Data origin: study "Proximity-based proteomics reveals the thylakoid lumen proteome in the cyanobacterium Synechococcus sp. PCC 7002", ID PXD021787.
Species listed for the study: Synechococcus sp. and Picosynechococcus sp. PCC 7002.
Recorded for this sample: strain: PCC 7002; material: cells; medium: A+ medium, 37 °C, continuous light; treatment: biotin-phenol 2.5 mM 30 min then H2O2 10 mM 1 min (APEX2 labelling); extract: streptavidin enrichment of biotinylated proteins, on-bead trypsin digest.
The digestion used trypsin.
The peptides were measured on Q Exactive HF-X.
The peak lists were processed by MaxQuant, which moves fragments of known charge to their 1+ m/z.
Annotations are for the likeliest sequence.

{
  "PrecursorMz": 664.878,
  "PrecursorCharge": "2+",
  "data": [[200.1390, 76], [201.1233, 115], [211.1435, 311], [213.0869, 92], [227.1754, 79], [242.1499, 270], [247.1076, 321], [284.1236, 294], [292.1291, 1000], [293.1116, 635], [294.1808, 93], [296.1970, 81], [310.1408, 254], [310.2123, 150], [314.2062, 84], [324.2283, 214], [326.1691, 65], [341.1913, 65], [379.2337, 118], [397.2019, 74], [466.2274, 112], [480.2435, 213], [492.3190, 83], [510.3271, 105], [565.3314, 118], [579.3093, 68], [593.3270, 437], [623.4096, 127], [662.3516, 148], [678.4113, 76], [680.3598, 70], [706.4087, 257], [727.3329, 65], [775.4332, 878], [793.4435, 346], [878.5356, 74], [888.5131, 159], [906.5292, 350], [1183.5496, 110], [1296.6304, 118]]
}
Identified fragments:
  201.1233 int LS
  211.1435 b2+
  213.0869 int PD
  227.1754 int LI
  242.1499 int IQ
  284.1236 int PDA
  292.1291 y2-H2O+
  293.1116 y2-NH3+
  296.1970 int LSL-H2O
  310.1408 y2+
  310.2123 int PVL
  314.2062 int LSL
  326.1691 b3+
  397.2019 b4+
  480.2435 int PDAPV
  510.3271 int PVLSL
  565.3314 a6+
  593.3270 b6+
  623.4096 int PVLSLI
  678.4113 a7+
  706.4087 b7+
  775.4332 b8-H2O+
  793.4435 b8+
  878.5356 a9+
  888.5131 b9-H2O+
  906.5292 b9+
Peptide: LPDAPVLSLIQY
Probability correct: 0.99
Mods: none | Molecular formula: C63H101N13O18 | Share of listed intensity explained: 80% | Bonds covered: 8 of 11 | Protein match: Adenine phosphoribosyltransferase (apt, B1XL39) | Protein positions: 161-172 | Observed mass: 1327.741 Da